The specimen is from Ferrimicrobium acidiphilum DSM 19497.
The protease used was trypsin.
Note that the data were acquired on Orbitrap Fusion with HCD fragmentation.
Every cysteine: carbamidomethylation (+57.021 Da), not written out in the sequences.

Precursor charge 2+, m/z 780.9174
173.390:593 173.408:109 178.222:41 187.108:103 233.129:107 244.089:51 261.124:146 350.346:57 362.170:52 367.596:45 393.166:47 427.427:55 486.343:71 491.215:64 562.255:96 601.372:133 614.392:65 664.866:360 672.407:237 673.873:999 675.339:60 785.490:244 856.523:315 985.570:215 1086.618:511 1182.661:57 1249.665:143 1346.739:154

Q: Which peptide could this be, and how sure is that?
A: DVPYTEALADVLVR (confidence 0.99)

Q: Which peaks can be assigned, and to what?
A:
- a2, 187.108
- internal PY-CO, 233.129
- internal PY, 261.124
- internal PYT, 362.170
- y4, 486.343
- internal PYTE, 491.215
- internal PYTEA, 562.255
- y5, 601.372
- y12-H2O^2, 664.866
- y6, 672.407
- y12^2, 673.873
- internal PYTEAL, 675.339
- y7, 785.490
- y8, 856.523
- y9, 985.570
- y10, 1086.618
- y12, 1346.739

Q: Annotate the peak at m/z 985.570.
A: The ion observed at m/z 985.570 is y9. It represents the last 9 residues (EALADVLVR), charge 1+.

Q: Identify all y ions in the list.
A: y4, y5, y6, y7, y8, y9, y10 and y12.

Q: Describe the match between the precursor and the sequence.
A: The m/z calculates to 780.9170, so the error is +0.5 ppm.